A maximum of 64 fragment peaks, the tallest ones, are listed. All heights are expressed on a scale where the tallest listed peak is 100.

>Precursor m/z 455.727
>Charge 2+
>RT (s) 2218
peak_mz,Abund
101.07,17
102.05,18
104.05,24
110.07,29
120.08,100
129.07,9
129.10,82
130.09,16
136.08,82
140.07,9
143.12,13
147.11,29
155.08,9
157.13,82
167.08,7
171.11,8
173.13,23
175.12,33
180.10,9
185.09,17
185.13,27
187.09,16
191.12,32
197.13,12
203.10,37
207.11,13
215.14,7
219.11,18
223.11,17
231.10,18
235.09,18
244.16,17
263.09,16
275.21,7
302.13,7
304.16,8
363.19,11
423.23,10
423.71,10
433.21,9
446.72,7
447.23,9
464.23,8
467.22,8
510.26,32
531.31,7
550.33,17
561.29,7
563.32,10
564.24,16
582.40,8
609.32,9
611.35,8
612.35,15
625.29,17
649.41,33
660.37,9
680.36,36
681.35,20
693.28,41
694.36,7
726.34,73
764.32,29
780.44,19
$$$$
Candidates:
  TEAVFSEK: 99%
PTMs: none
Elemental formula: C40H63N9O15
Calculated monoisotopic mass: 909.4444 Da
Protein's organism: Cricetulus griseus
Residues whose order the peaks leave open: T1-E2, S6-E7
Assigned peaks: 147.11 y1, 363.19 y3, 510.26 y4, 609.32 y5, 680.36 y6, 231.10 b2, 302.13 b3, 129.10 y1-18, 130.09 y1-17, 203.10 a2, 446.72 p-18^2, 102.05 imm E, 120.08 imm F

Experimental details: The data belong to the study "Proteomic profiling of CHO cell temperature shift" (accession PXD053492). Sample source (organism): Cricetulus griseus. Sample conditions: strain: CHO-K1 (monoclonal antibody producing); material: cells; medium: SFM-II; treatment: temperature shift to 31 °C. Proteins were digested with trypsin. Tandem mass spectra were obtained on Orbitrap Eclipse by means of HCD fragmentation.